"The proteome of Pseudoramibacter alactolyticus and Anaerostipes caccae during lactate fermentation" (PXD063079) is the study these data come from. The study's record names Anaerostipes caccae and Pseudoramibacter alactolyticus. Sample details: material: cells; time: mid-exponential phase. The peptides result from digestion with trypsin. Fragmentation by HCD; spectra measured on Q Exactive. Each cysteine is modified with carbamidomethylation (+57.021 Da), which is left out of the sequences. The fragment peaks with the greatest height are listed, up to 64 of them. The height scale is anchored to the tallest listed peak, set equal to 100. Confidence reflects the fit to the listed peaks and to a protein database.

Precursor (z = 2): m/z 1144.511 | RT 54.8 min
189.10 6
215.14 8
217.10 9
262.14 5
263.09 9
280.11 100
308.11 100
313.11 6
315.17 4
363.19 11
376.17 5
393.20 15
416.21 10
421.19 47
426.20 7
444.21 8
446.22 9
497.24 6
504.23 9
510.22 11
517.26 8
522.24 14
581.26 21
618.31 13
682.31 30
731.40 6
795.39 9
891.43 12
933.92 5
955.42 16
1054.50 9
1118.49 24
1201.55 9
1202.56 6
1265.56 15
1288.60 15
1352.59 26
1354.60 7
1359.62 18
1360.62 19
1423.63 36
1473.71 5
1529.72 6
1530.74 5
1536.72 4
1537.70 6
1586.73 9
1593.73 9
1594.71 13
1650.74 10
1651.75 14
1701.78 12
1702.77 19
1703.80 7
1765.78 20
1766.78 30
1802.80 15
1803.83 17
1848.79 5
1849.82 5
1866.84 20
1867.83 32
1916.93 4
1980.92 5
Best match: CFITN(deam)GGIASFYCITAM(ox)TDK picked at isotope +1
Probability: 90%
PTMs: deamidation on N5 and oxidation on M17
Formula: C99H151N23O33S3
Calculated mass: 2286.0007 Da
Explained intensity: 77%
Bond coverage: 17 of 19
Protein's organism: Anaerostipes caccae
Explained peaks: 215.14 internal IT, 262.14 y2, 280.11 a2, 308.11 b2, 363.19 y3, 393.20 a3, 421.19 b3, 446.22 y4-CH4SO, 504.23 b4-H2O, 510.22 y4, 517.26 y5-CH4SO, 522.24 b4, 581.26 y5, 618.31 y6-CH4SO, 682.31 y6, 731.40 y7-CH4SO, 795.39 y7, 891.43 y8-CH4SO, 933.92 y17++, 955.42 y8, 1054.50 y9-CH4SO, 1118.49 y9, 1265.56 y10, 1288.60 y11-CH4SO, 1352.59 y11, 1359.62 y12-CH4SO, 1360.62 y12-CH4SO isotope, 1423.63 y12, 1536.72 y13, 1593.73 y14, 1650.74 y15, 1651.75 y15 isotope, 1701.78 y16-CH4SO, 1702.77 y16-CH4SO isotope, 1765.78 y16, 1766.78 y16 isotope, 1849.82 y17-NH3, 1866.84 y17